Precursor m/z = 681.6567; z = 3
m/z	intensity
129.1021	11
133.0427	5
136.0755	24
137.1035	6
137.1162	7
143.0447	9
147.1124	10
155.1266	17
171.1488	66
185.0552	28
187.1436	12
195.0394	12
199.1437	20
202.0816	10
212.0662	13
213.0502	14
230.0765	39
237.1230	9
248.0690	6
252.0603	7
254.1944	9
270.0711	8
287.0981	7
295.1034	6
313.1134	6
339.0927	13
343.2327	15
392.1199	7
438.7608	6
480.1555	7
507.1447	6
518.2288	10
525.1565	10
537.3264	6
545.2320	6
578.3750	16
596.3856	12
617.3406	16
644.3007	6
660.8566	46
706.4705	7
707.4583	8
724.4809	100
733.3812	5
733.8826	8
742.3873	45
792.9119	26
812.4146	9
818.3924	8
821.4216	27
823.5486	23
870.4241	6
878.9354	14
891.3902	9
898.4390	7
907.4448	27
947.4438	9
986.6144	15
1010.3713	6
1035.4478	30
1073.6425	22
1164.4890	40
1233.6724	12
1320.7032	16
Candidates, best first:
* DNGN[Deamidated]GTYSC[Carbamidomethyl]SYVPRKPVK: near certain
Modified residues: deamidation on N4 and carbamidomethylation on C9
Elemental formula: C87H135N25O30S
Theoretical neutral mass: 2041.9527 Da
Mass error: -2.2 ppm
Intensity explained: 60%
Cleavages seen: 13 of 17
Protein: Filamin-A (FLNA, P21333)
Position in protein: 725-742
Neutral mass: 2041.948 Da
Annotated peaks: y1-18 = 129.1021 | imm(C(cam)) = 133.0427 | imm(Y) = 136.0755 | y1 = 147.1124 | a2 = 202.0816 | b2-18 = 212.0662 | b2-17 = 213.0502 | b2 = 230.0765 | int. SC[Carbamidomethyl] = 248.0690 | b3-17 = 270.0711 | b3 = 287.0981 | y3 = 343.2327 | y9^2+ = 537.3264 | int. PRKPV = 578.3750 | y10^2+ = 617.3406 | y11^2+ = 660.8566 | y6-17 = 707.4583 | y6 = 724.4809 | y12-18^2+ = 733.3812 | y12-18^2+ 13C = 733.8826 | y12^2+ = 742.3873 | y13^2+ = 792.9119 | y14-18^2+ = 812.4146 | y14^2+ = 821.4216 | y7 = 823.5486 | y15-17^2+ = 870.4241 | y15^2+ = 878.9354 | y16-18^2+ = 898.4390 | y16^2+ = 907.4448 | y8 = 986.6144 | y9 = 1073.6425 | y10 = 1233.6724 | y11 = 1320.7032

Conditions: The sample was sourced from Homo sapiens. Conditions of this sample: strain: HEK293; material: cells; extract: total proteome; method: SILAC labelling; fraction: 03. The sample was digested using trypsin. Fragment ions were generated by HCD.